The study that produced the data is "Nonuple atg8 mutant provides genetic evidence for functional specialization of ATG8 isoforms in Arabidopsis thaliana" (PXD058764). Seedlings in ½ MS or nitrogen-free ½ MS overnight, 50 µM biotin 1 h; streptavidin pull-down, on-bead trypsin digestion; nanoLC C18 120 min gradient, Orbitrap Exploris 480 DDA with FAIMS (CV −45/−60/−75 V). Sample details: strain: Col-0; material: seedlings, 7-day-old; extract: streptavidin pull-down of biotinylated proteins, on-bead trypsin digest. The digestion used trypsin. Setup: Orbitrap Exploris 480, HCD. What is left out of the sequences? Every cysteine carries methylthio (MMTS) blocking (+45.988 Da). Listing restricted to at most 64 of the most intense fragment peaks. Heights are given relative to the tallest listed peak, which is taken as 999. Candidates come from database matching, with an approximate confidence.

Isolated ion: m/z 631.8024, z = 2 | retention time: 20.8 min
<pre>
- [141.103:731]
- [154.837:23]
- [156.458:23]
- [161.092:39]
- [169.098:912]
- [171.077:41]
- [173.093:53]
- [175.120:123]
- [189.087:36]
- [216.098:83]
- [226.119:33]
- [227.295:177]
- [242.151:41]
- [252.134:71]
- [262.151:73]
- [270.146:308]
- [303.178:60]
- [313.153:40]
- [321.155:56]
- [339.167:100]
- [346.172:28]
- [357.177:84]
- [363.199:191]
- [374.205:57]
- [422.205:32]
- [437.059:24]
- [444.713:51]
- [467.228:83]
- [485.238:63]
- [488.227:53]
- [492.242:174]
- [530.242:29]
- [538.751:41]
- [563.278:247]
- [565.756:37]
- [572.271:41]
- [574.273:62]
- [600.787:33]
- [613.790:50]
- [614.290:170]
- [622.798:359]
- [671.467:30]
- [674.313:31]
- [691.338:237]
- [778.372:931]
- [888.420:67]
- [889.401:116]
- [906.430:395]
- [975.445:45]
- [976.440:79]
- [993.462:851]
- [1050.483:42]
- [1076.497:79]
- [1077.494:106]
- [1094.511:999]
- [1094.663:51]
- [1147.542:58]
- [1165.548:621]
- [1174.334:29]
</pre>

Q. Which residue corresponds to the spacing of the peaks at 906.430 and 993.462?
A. It works out to 87.032, which fits serine (S) (residue mass 87.032).

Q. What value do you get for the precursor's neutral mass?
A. Take the m/z, subtract 1.00728, multiply what remains by 2, and you get 1261.590 Da.

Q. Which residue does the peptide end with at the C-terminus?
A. R, arginine.

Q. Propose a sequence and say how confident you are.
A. PATSQSQAETSR, 99%

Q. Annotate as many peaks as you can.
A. a2 (141.10); int TS-CO (161.09); b2 (169.10); int TS-H2O (171.08); int AT (173.09); y1 (175.12); int TS (189.09); int SQ (216.10); a3 (242.15); b3-H2O (252.13); y2 (262.15); b3 (270.15); b4-H2O (339.17); y6^2 (346.17); b4 (357.18); y3 (363.20); y8-H2O^2 (444.71); b5-H2O (467.23); b5 (485.24); y9-H2O^2 (488.23); y4 (492.24); y10-H2O^2 (538.75); y5 (563.28); b6 (572.27); y11-H2O^2 (574.27); p-H2O^2 (622.80); y6-NH3 (674.31); y6 (691.34); y7 (778.37); y8-H2O (888.42); y8-NH3 (889.40); y8 (906.43); y9-H2O (975.45); y9-NH3 (976.44); y9 (993.46); y10-H2O (1076.50); y10-NH3 (1077.49); y10 (1094.51); y11-H2O (1147.54); y11 (1165.55)

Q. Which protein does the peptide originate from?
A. SAM domain-containing protein (AXX17_At3g11830, A0A178VAH4), residues 393 to 404; number of other genes with the same peptide: 5.

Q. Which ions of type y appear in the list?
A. y1, y2, y3, y4, y5, y6, y7, y8, y9, y10 and y11.